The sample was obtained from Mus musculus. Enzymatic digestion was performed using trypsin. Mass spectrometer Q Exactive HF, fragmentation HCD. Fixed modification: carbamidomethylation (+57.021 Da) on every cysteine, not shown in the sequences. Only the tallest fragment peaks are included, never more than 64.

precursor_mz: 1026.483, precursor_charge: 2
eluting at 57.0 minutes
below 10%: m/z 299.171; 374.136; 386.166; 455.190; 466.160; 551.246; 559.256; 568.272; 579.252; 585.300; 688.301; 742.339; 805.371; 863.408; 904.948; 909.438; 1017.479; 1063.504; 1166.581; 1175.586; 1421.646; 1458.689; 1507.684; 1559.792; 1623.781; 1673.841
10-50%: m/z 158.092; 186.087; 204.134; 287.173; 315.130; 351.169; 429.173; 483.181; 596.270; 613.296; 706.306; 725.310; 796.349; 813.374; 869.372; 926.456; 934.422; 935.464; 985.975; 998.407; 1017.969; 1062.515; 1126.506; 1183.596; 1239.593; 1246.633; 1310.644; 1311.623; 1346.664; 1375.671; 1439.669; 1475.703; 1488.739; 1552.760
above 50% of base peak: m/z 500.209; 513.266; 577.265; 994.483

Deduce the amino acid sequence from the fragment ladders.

The precursor sits at m/z 1026.483 with charge 2+, so the neutral mass is 2050.951 Da.

y series, C-terminal residue first, counted from water plus a proton (19.018):
y2 204.134: +185.116 = a gap that fits G + K (order open)
y3 351.169: +147.035 = M(+15.99)
y5 577.265: +226.096 = a gap that fits E + P (order open)
y6 706.306: +129.041 = E
y7 869.372: +163.066 = Y
y8 998.407: +129.035 = E
y9 1126.506: +128.099 = K
y10 1239.593: +113.087 = L/I
y11 1310.644: +71.051 = A
y12 1439.669: +129.025 = E
y13 1552.760: +113.091 = L/I
y14 1623.781: +71.021 = A
From the end of the y ladder to the whole peptide (MH+): 428.18 = a gap (residues unknown)

In the b series, reading runs from the N-terminus and begins at a proton (1.007):
b2 186.087: +185.080 = a gap that fits A + N, or G + Q (order open)
b3 315.130: +129.043 = E
b4 429.173: +114.043 = N
b5 500.209: +71.036 = A
b6 613.296: +113.087 = L/I
b7 742.339: +129.043 = E
b8 813.374: +71.035 = A
b9 926.456: +113.082 = L/I
b11 1183.596: +257.140 = a gap that fits E + K, or R + T (order open)
b12 1346.664: +163.068 = Y
b13 1475.703: +129.039 = E

What the steps support is <185.080>ENALEALKEYE<226.096>M[Oxidation]<185.116>; they leave the rest open. Any L could be I.

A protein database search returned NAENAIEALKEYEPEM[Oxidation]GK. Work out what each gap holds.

185.080 Da is NA, whose residues add up to 185.080.
226.096 Da is PE, whose residues add up to 226.095.
185.116 Da is GK, whose residues add up to 185.116.
Total: 2050.952 Da calculated, 2050.951 Da from the precursor.

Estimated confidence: 99%
Fragment annotation: a2 (158.092) | b2 (186.087) | y2 (204.134) | y3-CH4SO (287.173) | internal-NAI (299.171) | b3 (315.130) | y3 (351.169) | internal-PEM[Oxidation] (374.136) | internal-AENA (386.166) | b4 (429.173) | b5-NH3 (483.181) | b5 (500.209) | y5-CH4SO (513.266) | y5-H2O (559.256) | y5 (577.265) | a6 (585.300) | b6-NH3 (596.270) | b6 (613.296) | y6-H2O (688.301) | y6 (706.306) | b7-NH3 (725.310) | b7 (742.339) | b8-NH3 (796.349) | y7-CH4SO (805.371) | b8 (813.374) | y7 (869.372) | b9-NH3 (909.438) | b9 (926.456) | y8-CH4SO (934.422) | p-CH4SO^2 (994.483) | y8 (998.407) | p-H2O^2 (1017.479) | p-NH3^2 (1017.969) | y9-CH4SO (1062.515) | y9 (1126.506) | b11-NH3 (1166.581) | b11 (1183.596) | y10 (1239.593) | y11-CH4SO (1246.633) | y11 (1310.644) | b12 (1346.664) | y12-CH4SO (1375.671) | y12-H2O (1421.646) | y12 (1439.669) | b13-NH3 (1458.689) | b13 (1475.703) | y13 (1552.760) | y14-CH4SO (1559.792) | y14 (1623.781) | y15-CH4SO (1673.841)